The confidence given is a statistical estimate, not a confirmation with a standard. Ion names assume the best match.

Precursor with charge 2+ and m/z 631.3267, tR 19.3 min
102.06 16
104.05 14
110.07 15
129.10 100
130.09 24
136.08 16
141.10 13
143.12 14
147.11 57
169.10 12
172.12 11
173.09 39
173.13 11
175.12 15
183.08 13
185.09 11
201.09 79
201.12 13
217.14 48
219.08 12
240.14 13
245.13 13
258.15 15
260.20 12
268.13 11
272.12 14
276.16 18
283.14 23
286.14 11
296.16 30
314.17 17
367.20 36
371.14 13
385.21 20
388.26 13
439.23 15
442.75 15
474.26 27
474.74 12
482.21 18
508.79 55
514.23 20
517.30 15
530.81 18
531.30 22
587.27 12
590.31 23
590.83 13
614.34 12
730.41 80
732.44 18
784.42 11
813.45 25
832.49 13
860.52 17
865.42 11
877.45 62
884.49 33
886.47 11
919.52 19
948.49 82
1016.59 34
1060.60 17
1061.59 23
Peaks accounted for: 102.06 is a(1), 104.05 is imm M, 129.10 is y(1)-H2O, 130.09 is y(1)-NH3, 147.11 is y(1), 173.09 is a(2), 183.08 is b(2)-H2O, 201.09 is b(2), 219.08 is int AM[Oxidation], 260.20 is y(2), 296.16 is b(3)-H2O, 314.17 is b(3), 367.20 is b(4)-H2O, 385.21 is b(4), 388.26 is y(3), 439.23 is y(7)++, 442.75 is y(8)-CH4SO++, 474.74 is y(8)++, 514.23 is b(5)-H2O, 517.30 is y(4), 730.41 is y(6), 813.45 is y(7)-CH4SO, 877.45 is y(7), 948.49 is y(8)
Peptide: EALAM[Oxidation]VNEQLK
Assignment confidence: 0.99
Modifications: oxidation on M5
Mass error: +0.4 ppm
Explained intensity: 53%
Bond coverage: 8 of 10
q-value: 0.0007
From protein: H(2)/formate:CoB-CoM heterodisulfide,ferredoxin reductase subunit B2 (hdrB2, Q6LYD8)
Protein's organism: Methanococcus maripaludis
Observed mass: 1260.639 Da

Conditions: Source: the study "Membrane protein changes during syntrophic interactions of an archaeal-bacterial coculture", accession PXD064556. The study's record names Nitratidesulfovibrio vulgaris str. Hildenborough and Methanococcus maripaludis S2. Sample conditions: treatment: monoculture; material: whole cells; medium: CCMA medium, anaerobic, 37 °C; time: stationary phase. The enzyme used for digestion was trypsin. Measured on Orbitrap Exploris 480 (HCD).